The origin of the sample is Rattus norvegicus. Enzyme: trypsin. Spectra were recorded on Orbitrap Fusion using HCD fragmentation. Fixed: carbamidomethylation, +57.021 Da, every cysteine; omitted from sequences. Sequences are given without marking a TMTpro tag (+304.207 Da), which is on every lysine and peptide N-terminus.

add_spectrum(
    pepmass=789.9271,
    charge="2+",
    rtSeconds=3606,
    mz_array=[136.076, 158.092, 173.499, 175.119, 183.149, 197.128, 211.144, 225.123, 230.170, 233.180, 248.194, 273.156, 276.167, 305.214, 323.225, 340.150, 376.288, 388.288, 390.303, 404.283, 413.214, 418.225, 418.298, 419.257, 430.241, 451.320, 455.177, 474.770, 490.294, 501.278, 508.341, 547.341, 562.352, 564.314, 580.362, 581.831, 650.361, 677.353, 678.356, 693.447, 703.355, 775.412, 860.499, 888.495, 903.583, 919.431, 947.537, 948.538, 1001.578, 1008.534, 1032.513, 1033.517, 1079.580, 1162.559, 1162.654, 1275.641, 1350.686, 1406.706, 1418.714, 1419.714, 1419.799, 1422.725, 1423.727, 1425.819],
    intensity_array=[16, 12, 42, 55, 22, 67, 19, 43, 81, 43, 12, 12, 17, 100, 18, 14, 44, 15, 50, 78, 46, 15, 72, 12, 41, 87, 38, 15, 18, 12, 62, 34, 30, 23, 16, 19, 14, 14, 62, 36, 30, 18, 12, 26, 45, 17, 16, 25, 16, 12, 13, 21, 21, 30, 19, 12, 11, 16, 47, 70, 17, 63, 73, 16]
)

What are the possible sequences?
LEISEAMAPGTR (99%)

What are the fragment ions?
305.214 -> whole tag, 418.298 -> b1, 175.119 -> y1, 390.303 -> a1, 413.214 -> y4-NH3, 430.241 -> y4, 547.341 -> b2, 703.355 -> y7, 919.431 -> y9, 276.167 -> y2, 947.537 -> b6, 1032.513 -> y10, 501.278 -> y5, 158.092 -> y1-NH3

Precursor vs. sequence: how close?
The calculated m/z is 789.9277, so the error is -0.7 ppm.

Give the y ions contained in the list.
y1, y2, y4, y5, y7, y9 and y10.

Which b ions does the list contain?
b1, b2 and b6.